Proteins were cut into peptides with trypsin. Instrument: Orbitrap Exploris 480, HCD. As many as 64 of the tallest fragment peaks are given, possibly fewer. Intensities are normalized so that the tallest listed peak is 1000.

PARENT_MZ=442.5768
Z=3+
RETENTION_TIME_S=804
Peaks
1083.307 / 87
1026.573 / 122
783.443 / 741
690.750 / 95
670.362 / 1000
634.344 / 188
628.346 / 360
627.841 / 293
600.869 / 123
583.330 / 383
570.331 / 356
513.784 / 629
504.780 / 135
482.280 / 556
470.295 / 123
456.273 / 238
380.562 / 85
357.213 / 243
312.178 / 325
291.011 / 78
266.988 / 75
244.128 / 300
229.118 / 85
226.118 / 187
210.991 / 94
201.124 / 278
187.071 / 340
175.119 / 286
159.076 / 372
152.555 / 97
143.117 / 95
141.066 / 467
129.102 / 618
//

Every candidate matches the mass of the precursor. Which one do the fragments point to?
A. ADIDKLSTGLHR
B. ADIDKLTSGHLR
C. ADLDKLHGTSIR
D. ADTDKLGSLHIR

Choose A, ADIDKLSTGLHR.

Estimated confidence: very strong
Identified fragments:
175.119	y1
312.178	y2
482.280	y4
583.330	y5
670.362	y6
783.443	y7
456.273	y8++
1026.573	y9
513.784	y9++
570.331	y10++
627.841	y11++
187.071	b2
504.780	y9-H2O++
159.076	a2
201.124	LS internal
229.118	DI internal
244.128	DK internal
357.213	IDK internal
470.295	IDKL internal
628.346	y11++ isotope